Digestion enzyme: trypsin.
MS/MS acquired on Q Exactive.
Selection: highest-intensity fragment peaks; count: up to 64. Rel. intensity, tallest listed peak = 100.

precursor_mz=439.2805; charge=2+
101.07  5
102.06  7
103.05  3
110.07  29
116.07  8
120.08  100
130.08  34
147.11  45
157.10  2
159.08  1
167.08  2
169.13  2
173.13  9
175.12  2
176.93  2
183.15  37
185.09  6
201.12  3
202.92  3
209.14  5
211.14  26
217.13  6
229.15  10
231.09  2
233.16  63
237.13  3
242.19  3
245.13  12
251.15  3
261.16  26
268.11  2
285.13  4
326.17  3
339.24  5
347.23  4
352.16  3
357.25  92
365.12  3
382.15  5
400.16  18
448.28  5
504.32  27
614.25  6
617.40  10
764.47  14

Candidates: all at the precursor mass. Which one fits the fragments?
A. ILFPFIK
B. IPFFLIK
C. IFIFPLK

Best fit: C

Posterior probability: 95%
Ions assigned: {"imm F": 120.08, "y1-NH3+": 130.08, "y1+": 147.11, "PL-CO internal": 183.15, "PL internal": 211.14, "a2+": 233.16, "y2-H2O+": 242.19, "b2+": 261.16, "y3-H2O+": 339.24, "y3+": 357.25, "y4+": 504.32, "y5+": 617.40, "y6+": 764.47}